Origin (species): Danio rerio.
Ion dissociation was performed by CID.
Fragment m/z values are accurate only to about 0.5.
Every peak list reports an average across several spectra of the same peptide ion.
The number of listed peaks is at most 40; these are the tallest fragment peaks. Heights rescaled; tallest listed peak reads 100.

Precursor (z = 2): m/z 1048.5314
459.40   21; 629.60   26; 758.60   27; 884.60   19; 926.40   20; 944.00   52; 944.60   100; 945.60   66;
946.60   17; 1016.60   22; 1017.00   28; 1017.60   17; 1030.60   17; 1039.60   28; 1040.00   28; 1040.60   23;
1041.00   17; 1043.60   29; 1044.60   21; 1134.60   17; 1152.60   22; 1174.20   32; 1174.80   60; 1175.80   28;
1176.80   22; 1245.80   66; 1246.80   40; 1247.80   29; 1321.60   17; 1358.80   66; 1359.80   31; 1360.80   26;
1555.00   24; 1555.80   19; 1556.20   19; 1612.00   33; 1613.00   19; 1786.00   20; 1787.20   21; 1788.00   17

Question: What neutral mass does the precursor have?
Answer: By the relation M = (m/z − 1.00728) × 2, M is 2095.048 Da.

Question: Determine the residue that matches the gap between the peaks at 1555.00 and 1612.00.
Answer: The observed gap, 57.00, agrees with the residue mass of glycine (G), 57.02.

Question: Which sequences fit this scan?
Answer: YM(ox)SSGPVLAMVWEGLNVVK, probability 99%

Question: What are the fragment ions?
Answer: y(4) (459.40), y(6) (629.60), y(7) (758.60), y(17)-H2O(2+) (884.60), y(8) (944.60), y(8) isotope (945.60), p-H2O(2+) (1039.60), y(9) (1043.60), y(9) isotope (1044.60), b(11)-H2O (1134.60), b(11) (1152.60), y(10) (1174.80), y(10) isotope (1175.80), y(11) (1245.80), y(11) isotope (1246.80), y(12) (1358.80), y(12) isotope (1359.80), y(14) (1555.00), y(14) isotope (1555.80), y(15) (1612.00), y(15) isotope (1613.00), y(17) (1786.00), y(17) isotope (1787.20)

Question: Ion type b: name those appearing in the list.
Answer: b11.

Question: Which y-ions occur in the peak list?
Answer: y4, y6, y7, y8, y9, y10, y11, y12, y14, y15 and y17.

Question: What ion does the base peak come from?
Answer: m/z 944.60 is y(8): the last 8 residues (WEGLNVVK), charge 1+.

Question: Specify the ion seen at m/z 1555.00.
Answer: The ion y(14) accounts for m/z 1555.00: the last 14 residues (PVLAMVWEGLNVVK), charge 1+.